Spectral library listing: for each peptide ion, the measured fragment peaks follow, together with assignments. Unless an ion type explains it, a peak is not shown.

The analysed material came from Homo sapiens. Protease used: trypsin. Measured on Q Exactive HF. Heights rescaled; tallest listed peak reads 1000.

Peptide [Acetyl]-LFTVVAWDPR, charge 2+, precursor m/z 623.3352
> 272.172 1000 y2
> 275.175 214 a2
> 128.107 202 a1
> 386.207 173 b3-H2O
> 943.500 123 y8
> 303.170 115 b2
> 743.384 113 y6
> 404.216 71 b3
> 175.119 69 y1
> 644.316 67 y5
> 842.451 64 y7
> 485.275 54 b4-H2O
> 255.145 49 y2-NH3
> 120.081 41 immonium F
> 285.160 36 b2-H2O
> 173.129 22 TV-CO internal
> 254.161 21 y2-H2O
> 573.276 20 y4
> 1090.558 18 y9
> 201.123 15 TV internal
> 503.287 15 b4
Match confidence: 85%